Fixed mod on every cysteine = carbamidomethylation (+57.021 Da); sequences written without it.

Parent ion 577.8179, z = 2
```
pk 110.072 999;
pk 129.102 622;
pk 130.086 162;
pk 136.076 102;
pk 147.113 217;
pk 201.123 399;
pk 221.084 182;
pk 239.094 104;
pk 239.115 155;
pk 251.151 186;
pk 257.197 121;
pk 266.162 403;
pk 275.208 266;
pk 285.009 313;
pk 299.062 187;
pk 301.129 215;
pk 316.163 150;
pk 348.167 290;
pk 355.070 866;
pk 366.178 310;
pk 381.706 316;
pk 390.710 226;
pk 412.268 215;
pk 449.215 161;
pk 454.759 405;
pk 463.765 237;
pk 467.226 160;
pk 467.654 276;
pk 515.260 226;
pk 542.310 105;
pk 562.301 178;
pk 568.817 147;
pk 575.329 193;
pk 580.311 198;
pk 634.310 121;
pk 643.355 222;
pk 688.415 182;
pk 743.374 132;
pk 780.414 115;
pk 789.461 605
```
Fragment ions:
mz,ion
147.113,y1 +K
275.208,y2 +K
412.268,y3 +H
575.329,y4 +Y
688.415,y5 +L
789.461,y6 +T
463.765,y7++ +H
366.178,b3 +DLH
467.226,b4 +T
580.311,b5 +L
743.374,b6 +Y
129.102,y1-H2O
130.086,y1-NH3
257.197,y2-H2O
454.759,y7-H2O++
348.167,b3-H2O
449.215,b4-H2O
562.301,b5-H2O
201.123,a2
568.817,precursor-H2O++
239.115,int(HT)
251.151,int(LH)
266.162,int(HK)
301.129,int(YH)
515.260,int(HTLY)
542.310,int(LYHK)
110.072,immonium H
136.076,immonium Y
Peptide: DLHTLYHKK
Probability: 0.99
Lower-ranked matches: none
PTMs: none | Molecular formula: C53H83N15O14 | Calculated monoisotopic mass: 1153.6244 Da | Precursor mass error: -2.7 ppm | Share of listed intensity explained: 71% | Bonds covered: 7 of 8 | Protein: Golgi-associated PDZ and coiled-coil motif-containing protein (GOPC, Q9HD26) | Protein positions: 452-460

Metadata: Species sampled: Homo sapiens. Peptides were fragmented with HCD.